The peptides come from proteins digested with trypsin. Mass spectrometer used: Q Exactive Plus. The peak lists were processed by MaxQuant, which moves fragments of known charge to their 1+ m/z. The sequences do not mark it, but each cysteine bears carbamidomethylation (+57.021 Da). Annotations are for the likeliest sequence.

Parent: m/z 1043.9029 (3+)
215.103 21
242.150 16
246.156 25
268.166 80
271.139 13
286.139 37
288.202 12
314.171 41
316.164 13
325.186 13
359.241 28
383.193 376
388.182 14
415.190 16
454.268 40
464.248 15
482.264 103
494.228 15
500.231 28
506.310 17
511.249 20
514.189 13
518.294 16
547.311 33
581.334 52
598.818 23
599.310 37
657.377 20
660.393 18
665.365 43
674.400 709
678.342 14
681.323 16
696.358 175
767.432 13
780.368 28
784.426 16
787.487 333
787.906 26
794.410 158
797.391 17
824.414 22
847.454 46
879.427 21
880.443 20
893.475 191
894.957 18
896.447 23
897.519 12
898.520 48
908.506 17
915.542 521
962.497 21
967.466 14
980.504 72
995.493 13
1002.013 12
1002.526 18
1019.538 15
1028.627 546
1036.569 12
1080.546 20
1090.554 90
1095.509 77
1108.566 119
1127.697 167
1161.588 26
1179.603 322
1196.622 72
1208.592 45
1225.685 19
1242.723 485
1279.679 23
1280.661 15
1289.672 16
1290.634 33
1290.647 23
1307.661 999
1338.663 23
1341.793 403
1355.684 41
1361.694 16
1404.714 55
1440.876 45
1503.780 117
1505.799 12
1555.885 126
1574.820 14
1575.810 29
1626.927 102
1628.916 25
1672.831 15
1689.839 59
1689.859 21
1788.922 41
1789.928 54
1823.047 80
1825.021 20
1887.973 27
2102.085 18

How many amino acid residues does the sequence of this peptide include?
A total of 29 residues.

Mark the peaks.
int DV (215.10), int IQ (242.15), y2 (246.16), int PVA (268.17), int VAD (286.14), int DVV (314.17), int PAF (316.16), int QPV (325.19), y3 (359.24), int PVAD (383.19), int PVADV (482.26), y4 (506.31), int PVADVV (581.33), y6-NH3 (657.38), b6 (665.37), y6 (674.40), y7 (787.49), b7 (794.41), b8 (893.48), b17^2 (894.96), y8-NH3 (898.52), y8 (915.54), b9-H2O (962.50), b9 (980.50), b19^2 (1002.01), y9 (1028.63), b10-H2O (1090.55), b10 (1108.57), y10 (1127.70), b11-H2O (1161.59), b11 (1179.60), y11 (1242.72), b12-NH3 (1290.63), b12 (1307.66), y12 (1341.79), b13 (1404.71), b14 (1503.78), y14 (1555.89), b15 (1574.82), y15 (1626.93), b16-NH3 (1672.83), b16 (1689.84), b17 (1788.92), b17 M+1 (1789.93), y17 (1823.05), b18 (1887.97), b20 (2102.09)

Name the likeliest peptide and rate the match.
  VITDVHEVSQAQPVADVVDVIQLPAFLAR (0.99)

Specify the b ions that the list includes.
b6, b7, b8, b9, b10, b11, b12, b13, b14, b15, b16, b17, b18, b19 and b20.

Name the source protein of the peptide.
2-dehydro-3-deoxyphosphooctonate aldolase (kdsA, A0A7H8UJI3), residues 92 to 120.

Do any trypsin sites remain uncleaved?
Missed cleavages: none.